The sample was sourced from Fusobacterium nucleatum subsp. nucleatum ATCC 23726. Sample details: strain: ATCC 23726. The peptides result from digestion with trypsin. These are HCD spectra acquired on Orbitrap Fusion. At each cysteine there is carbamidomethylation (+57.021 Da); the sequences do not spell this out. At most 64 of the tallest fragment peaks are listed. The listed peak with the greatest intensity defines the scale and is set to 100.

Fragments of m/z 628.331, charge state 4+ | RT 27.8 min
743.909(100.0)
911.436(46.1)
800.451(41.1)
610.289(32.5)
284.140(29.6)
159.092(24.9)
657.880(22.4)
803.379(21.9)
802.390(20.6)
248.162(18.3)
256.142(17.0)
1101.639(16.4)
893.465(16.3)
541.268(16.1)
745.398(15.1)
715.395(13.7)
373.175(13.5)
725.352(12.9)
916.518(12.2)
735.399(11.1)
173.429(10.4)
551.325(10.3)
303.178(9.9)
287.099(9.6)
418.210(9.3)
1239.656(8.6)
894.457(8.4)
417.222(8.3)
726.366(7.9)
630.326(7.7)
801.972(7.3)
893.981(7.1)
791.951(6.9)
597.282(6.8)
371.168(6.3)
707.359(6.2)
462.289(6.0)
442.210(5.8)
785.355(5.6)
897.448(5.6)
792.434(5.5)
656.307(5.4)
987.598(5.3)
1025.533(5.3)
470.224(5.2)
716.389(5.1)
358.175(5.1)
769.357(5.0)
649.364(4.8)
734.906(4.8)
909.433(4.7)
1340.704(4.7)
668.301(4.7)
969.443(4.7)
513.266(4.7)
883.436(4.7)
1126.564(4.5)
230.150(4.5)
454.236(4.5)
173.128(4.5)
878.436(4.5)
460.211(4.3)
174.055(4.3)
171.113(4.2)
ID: KEDPASPWLGDNVNAGRLQTLTK (99%)
Elemental formula: C109H176N32O36
Calculated mass: 2509.2925 Da
Matched intensity: 61%
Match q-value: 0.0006
From protein: Major outer membrane protein (HMPREF0397_1003, D5RCR8)
Protein positions: 77-99
Neutral mass: 2509.295 Da
Order not fixed by the main ion series: K1-D3, S6-P7, N12-V13, A15-Q19, T20-L21, T22-K23
Annotation: 248.162 is y2, 462.289 is y4, 987.598 is y9, 1101.639 is y10, 551.325 is y10++, 657.880 is y12++, 715.395 is y13++, 743.909 is y14++, 800.451 is y15++, 373.175 is b3, 470.224 is b4, 541.268 is b5, 725.352 is b7, 911.436 is b8, 649.364 is y12-NH3++, 734.906 is y14-H2O++, 735.399 is y14-NH3++, 610.289 is b6-H2O, 230.150 is a2, 513.266 is a5, 883.436 is a8, 171.113 is int LG, 284.140 is int PW, 287.099 is int GDN, 442.210 is int ASPW, 159.092 is immonium W